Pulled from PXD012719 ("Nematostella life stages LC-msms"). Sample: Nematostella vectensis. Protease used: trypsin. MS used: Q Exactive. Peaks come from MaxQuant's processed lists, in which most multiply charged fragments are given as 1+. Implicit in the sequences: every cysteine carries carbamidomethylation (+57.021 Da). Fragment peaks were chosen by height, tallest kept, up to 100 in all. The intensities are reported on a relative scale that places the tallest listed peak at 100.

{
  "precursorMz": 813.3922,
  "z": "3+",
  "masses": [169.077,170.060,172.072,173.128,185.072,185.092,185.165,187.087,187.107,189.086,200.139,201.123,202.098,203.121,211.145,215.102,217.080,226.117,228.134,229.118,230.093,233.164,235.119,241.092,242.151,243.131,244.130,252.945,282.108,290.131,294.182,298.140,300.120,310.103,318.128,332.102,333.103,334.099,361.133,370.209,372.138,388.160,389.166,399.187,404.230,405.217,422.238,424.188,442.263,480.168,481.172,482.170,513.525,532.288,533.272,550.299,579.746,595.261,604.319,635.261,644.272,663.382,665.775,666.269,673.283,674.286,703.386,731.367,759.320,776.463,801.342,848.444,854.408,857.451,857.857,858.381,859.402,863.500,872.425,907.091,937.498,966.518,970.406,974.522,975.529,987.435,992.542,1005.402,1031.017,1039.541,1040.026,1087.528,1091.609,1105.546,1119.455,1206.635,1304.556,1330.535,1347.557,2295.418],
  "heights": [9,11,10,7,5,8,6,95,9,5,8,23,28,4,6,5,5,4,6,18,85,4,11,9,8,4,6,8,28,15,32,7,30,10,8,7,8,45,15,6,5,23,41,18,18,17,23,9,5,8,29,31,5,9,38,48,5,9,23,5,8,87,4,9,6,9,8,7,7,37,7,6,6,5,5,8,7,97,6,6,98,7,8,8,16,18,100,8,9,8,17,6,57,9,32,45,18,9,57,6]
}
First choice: (carb)-WMENSDKANLDVESLLQQFK (65%); alternatively WMENSDK(carb)ANLDVESLLQQFK (5%)
Positional isomers that this scan does not fully resolve.
Neutral mass: 2437.155 Da
Fragment matches for the first candidate:
mz,ion
173.128,int. SL-CO
187.107,int. DV-CO
189.086,int. ES-CO
200.139,int. KA
201.123,int. SL
202.098,a1
215.102,int. DV
217.080,int. ES
228.134,int. NL
229.118,int. LD
230.093,b1
242.151,int. LQ
244.130,int. DK
294.182,y2
361.133,b2
370.209,int. LQQ
404.230,y3-H2O
405.217,y3-NH3
422.238,y3
442.263,int. SLLQ
532.288,y4-H2O
533.272,y4-NH3
550.299,y4
663.382,y5
665.775,b11-NH3 2+
674.286,b11 2+
776.463,y6
863.500,y7
974.522,y8-H2O
992.542,y8
1005.402,b8
1031.017,y18-NH3 2+
1091.609,y9
1119.455,b9
1206.635,y10
1330.535,b11-NH3
1347.557,b11